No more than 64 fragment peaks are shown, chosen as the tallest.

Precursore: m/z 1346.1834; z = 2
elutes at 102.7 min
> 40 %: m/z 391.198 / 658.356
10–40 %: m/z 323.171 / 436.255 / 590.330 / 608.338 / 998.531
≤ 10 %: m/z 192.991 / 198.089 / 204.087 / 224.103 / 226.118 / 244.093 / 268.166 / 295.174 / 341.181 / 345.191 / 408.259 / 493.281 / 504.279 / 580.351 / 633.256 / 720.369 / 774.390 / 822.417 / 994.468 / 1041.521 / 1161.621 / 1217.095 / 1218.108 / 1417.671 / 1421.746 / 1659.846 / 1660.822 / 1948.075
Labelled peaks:
391.198  y4
504.279  y5 +L
658.356  y7 +PG
998.531  y11
720.369  b7
1417.671  b13
268.166  b3-CH4SO
226.118  internal-PAG
341.181  internal-PGSV
436.255  internal-PGLPA
Sequence: LAM(ox)LGFASYVANYYIPGSVPGLPAGF
Match confidence: 60%

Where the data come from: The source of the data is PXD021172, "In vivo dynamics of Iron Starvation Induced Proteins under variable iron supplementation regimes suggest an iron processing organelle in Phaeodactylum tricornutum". Biological source: Phaeodactylum tricornutum. Sample conditions: material: cells. The sample was digested using trypsin. Data acquired on Q Exactive Plus.